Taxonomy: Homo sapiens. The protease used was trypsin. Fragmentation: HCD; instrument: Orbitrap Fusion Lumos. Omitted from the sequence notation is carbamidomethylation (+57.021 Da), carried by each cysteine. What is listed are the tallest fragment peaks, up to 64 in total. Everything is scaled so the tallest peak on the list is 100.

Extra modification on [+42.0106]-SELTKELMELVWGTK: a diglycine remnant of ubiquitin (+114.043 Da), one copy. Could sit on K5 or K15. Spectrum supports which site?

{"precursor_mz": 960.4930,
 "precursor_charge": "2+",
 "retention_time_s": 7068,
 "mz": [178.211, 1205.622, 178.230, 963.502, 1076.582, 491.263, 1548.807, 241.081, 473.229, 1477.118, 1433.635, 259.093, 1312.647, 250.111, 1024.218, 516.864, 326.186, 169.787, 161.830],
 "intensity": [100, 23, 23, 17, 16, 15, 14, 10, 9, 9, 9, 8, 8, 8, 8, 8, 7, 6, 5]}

A fit to y8 at 963.502, y9 at 1076.582 and y10 at 1205.622 is obtained with K5 and not with K15. With the modification at K5, the peptide reads [+42.0106]-SELTK[+114.0429]ELMELVWGTK.

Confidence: high
Annotation: 241.08 = b2-H2O | 259.09 = b2 | 473.23 = b4 | 491.26 = y4 | 963.50 = y8 | 1076.58 = y9 | 1205.62 = y10 | 1312.65 = b10-H2O | 1548.81 = y12